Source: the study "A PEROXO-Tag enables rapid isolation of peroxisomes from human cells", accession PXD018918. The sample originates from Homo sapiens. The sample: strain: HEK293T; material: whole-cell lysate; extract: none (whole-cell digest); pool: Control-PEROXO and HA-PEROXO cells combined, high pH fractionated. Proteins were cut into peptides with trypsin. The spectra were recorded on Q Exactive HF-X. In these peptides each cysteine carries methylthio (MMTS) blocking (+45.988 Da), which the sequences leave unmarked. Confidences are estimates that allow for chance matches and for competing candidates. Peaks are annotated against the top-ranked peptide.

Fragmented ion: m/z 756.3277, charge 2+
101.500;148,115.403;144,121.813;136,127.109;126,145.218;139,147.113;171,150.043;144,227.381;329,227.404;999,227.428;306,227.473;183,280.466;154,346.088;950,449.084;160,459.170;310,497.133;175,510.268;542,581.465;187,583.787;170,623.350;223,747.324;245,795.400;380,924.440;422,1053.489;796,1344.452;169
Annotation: 147.11 (y1 +K), 510.27 (y4 +PEH), 623.35 (y5 +L), 795.40 (y7 +GD), 924.44 (y8 +E), 1053.49 (y9 +E), 583.79 (y10++ +I), 346.09 (b3 +DDD), 459.17 (b4 +I), 747.32 (p-H2O++)
Top hit: DDDIEEGDLPEHK
How sure: confident
Modifications: none
Precursor error: -1.0 ppm
Backbone bonds with an ion: 7 of 12
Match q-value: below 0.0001
Order not fixed by the main ion series: G7-D8, P10-H12